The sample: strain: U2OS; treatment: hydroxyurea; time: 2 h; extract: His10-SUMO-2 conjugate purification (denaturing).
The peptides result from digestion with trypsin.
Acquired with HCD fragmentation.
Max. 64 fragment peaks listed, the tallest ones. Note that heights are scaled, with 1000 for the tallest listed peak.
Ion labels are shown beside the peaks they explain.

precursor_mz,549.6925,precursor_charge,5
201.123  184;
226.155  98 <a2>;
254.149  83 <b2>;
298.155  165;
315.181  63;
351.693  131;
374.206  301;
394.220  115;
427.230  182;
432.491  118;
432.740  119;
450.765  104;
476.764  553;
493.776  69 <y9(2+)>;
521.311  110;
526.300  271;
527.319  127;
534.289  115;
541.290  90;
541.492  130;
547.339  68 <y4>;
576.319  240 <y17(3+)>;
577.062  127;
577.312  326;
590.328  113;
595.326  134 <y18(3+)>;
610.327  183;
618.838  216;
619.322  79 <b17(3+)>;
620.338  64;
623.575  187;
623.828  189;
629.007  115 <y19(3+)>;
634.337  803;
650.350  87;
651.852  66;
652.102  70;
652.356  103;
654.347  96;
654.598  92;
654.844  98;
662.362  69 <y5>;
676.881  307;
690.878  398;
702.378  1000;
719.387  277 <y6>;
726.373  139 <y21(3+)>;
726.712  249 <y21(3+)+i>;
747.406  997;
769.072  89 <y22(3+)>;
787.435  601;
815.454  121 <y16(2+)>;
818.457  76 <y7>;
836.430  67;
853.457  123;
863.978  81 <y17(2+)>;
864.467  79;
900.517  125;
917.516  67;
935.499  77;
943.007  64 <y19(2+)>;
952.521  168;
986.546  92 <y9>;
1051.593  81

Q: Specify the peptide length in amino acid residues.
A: Its length is 25 residues.

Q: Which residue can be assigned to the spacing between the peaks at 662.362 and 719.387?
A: Gap 57.025: glycine (G), residue mass 57.021.

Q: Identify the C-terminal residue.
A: K = lysine.

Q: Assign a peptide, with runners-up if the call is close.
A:
1. (carb)-PIWKYETGPGGTSRGKPAVGDMLRK (0.99)